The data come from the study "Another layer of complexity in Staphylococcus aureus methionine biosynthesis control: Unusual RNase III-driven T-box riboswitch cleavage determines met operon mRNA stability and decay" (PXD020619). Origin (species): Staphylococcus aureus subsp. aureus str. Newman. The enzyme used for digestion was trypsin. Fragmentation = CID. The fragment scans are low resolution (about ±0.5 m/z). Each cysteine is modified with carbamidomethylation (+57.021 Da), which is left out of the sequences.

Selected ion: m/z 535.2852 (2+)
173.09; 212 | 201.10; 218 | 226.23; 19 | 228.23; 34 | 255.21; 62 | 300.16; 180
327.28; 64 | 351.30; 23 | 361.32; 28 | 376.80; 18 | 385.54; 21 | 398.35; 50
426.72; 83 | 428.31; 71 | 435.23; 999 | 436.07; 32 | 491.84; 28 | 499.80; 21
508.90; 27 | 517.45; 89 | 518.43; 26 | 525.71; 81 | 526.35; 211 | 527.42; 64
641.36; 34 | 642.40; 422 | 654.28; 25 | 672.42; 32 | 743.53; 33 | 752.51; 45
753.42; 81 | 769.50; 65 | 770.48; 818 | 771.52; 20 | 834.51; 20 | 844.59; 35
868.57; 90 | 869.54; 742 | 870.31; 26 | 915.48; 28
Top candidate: SLVQDEATAK[Label:13C(6)15N(2)] (confidence 99%)
Calculated mass: 1068.5543 Da
Precursor mass error: +1.5 ppm
Bonds covered: 8 of 9
Taxon: Staphylococcus aureus
Observed mass: 1068.556 Da
Order not shown by the fragments: D5-E6
Peak annotations: 435.23 = y8++, 770.48 = y7+, 869.54 = y8+, 642.40 = y6+, 201.10 = b2+, 173.09 = a2+, 300.16 = b3+, 753.42 = y7-NH3+, 428.31 = b4+, 327.28 = y3+, 398.35 = y4+, 752.51 = y7-H2O+, 844.59 = b8+, 743.53 = b7+, 672.42 = b6+, 915.48 = b9+, 491.84 = y9++, 771.52 = y7+ isotope, 226.23 = y2+